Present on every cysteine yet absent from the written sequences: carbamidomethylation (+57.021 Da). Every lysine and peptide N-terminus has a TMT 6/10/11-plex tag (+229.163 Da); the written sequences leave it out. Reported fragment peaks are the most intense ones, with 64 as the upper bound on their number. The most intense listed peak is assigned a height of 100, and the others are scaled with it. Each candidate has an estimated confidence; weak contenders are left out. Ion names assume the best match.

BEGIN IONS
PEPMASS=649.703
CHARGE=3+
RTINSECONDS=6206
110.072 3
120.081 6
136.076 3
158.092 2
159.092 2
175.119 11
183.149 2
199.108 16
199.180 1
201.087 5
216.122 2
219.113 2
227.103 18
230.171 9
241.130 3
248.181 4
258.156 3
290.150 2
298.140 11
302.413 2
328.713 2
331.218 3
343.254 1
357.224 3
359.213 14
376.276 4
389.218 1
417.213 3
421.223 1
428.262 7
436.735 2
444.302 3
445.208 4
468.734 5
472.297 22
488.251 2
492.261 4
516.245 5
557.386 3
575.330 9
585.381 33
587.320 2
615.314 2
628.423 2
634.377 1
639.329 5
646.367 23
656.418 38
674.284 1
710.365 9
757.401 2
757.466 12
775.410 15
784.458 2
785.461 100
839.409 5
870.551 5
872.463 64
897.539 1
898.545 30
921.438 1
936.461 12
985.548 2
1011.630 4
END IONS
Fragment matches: 175.119 y1 +R, 421.223 y3 +VM(ox), 492.261 y4 +A, 639.329 y5 +F, 710.365 y6 +A, 839.409 y7 +E, 936.461 y8 +P, 468.734 y8++, 359.213 b1 +E, 472.297 b2 +L, 585.381 b3 +L, 656.418 b4 +A, 785.461 b5 +E, 898.545 b6 +L, 1011.630 b7 +L, 158.092 y1-NH3, 258.156 y2-CH4SO, 357.224 y3-CH4SO, 428.262 y4-CH4SO, 575.330 y5-CH4SO, 646.367 y6-CH4SO, 775.410 y7-CH4SO, 872.463 y8-CH4SO, 436.735 y8-CH4SO++, 985.548 y9-CH4SO, 331.218 a1, 444.302 a2, 557.386 a3, 628.423 a4, 757.466 a5, 870.551 a6, 199.108 int. PE-CO, 201.087 int. AE, 219.113 int. AF, 227.103 int. PE, 290.150 int. AFA, 298.140 int. PEA, 389.218 int. AFAV, 445.208 int. PEAF, 516.245 int. PEAFA, 615.314 int. PEAFAV, 120.081 imm(F), 230.171 intact tag
Ranked matches:
* ELLAELLPEAFAVM(ox)R (99%)
Mods: oxidation on M14
Monoisotopic mass: 1946.0750 Da
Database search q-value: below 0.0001
Neutral mass: 1946.087 Da
Residues whose order the peaks leave open: V13-M14

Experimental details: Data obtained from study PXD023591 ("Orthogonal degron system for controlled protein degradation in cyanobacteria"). Sample organism: Synechococcus elongatus PCC 7942 = FACHB-805. Conditions of this sample: strain: PCC 7942; method: TMT labelling, nanoLC-MS/MS Q Exactive HF-X, HCD DDA; mixed conditions: uninduced, 2 h induced, 4 h induced degron system (3 replicates each). Digestion enzyme: trypsin.